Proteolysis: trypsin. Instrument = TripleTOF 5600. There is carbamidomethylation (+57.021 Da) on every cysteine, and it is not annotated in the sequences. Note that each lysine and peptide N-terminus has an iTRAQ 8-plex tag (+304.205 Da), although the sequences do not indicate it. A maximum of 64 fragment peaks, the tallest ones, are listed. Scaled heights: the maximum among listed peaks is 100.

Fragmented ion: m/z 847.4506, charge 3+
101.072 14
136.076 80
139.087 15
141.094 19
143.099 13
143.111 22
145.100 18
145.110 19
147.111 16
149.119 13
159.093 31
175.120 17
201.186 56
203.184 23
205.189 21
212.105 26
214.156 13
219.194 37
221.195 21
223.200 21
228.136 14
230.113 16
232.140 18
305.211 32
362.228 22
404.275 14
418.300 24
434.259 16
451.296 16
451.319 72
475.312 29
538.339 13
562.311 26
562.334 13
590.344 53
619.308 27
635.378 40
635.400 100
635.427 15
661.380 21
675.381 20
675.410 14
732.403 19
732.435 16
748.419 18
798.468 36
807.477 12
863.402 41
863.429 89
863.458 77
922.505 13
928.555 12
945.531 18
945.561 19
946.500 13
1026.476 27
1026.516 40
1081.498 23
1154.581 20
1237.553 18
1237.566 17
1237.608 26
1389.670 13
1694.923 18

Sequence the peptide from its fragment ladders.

Charge 3+ and m/z 847.4506 put the neutral mass of the precursor at 2539.330 Da.

The y series is read from the C-terminus and starts from water plus a proton (19.018):
y1 451.319: +432.301 = K(+304.21)
y2 538.339: +87.020 = S
y3 635.400: +97.061 = P
y4 798.468: +163.068 = Y
y5 945.531: +147.063 = F
Remaining mass between the last y ion and MH+: 1594.81 = a gap of unknown composition

Reading from the N-terminal end, the b series starts at a proton (1.007):
b1 362.228: +361.221 = G with the terminal +304.21
b2 475.312: +113.084 = L/I
b3 590.344: +115.032 = D
b4 661.380: +71.036 = A
b5 748.419: +87.039 = S
b6 863.429: +115.010 = D

From b 863.429, y 945.531 and the neutral mass: 732.38 = a gap of unknown composition

So far the sequence reads GLDASD[gap 732.38]FYPSK, with masses in place of the unread parts. L = Leu or Ile.

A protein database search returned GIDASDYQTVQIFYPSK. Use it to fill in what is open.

732.38 = YQTVQI (calculated 732.381)
The peptide's calculated mass is 2539.342 Da.

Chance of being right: 0.99
Matched peaks: y3 635.400, b6 863.429, imm Y 136.076, y1 451.319, b3 590.344, b7 1026.516, y4 798.468, intact tag 305.211, b2 475.312, b9-H2O 1237.608, b1 362.228, b4 661.380, b8 1154.581, y5 945.531, b5 748.419, y2 538.339